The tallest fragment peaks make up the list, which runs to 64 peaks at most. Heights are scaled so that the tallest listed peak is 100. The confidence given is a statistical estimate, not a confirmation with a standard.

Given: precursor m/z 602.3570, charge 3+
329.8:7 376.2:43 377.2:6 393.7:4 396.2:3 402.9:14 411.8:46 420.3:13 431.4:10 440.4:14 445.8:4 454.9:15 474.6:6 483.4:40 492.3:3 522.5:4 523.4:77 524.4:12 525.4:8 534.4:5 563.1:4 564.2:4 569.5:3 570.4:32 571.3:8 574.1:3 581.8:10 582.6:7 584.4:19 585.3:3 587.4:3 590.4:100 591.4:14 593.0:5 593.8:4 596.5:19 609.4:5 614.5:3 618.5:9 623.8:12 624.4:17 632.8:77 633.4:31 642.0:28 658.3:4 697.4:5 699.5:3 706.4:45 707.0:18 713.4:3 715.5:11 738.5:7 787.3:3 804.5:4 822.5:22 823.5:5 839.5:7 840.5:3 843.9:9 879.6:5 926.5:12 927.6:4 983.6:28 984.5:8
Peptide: [+229.1629]-LGAVPATSGPTTFK[+229.1629]
Match confidence: high
Chemical formula: C77[13C]8H139N17[15N]2O23
Precursor mass error: -0.5 ppm
Bond coverage: 8 of 13
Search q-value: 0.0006
Source protein: Zinc finger protein 512 (ZNF512, Q96ME7)
Position in protein: 5-18
Taxon: Homo sapiens
Neutral mass: 1804.049 Da
Order not shown by the fragments: L1-V4, P5-A6, P10-T11
Peaks accounted for: 376.2 = y1+; 377.2 = y1+ 13C; 420.3 = b7++; 440.4 = y6++; 454.9 = b8-H2O++; 483.4 = b9-H2O++ or y7++; 492.3 = b9++; 523.4 = y2+; 524.4 = y2+ 13C; 534.4 = y8++; 570.4 = b4+; 571.3 = b4+ 13C; 596.5 = precursor-H2O+++; 618.5 = y10++; 624.4 = y3+; 632.8 = b12-H2O++; 642.0 = b12++; 706.4 = b13-H2O++; 715.5 = b13++; 738.5 = b6+; 804.5 = y5-H2O+; 822.5 = y5+; 823.5 = y5+ 13C; 839.5 = b7+; 840.5 = b7+ 13C; 879.6 = y6+; 926.5 = b8+; 927.6 = b8+ 13C; 983.6 = b9+; 984.5 = b9+ 13C

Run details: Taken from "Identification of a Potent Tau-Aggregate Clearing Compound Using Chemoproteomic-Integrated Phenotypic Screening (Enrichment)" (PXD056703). Sample source (organism): Homo sapiens. Sample details: strain: SH-SY5Y; material: cell lysate; extract: streptavidin enrichment of probe-labelled proteins. Enzyme: trypsin. The instrument was Orbitrap Fusion Lumos, and the fragmentation method was CID. Fragments were measured at unit resolution, so match them within 0.5 m/z.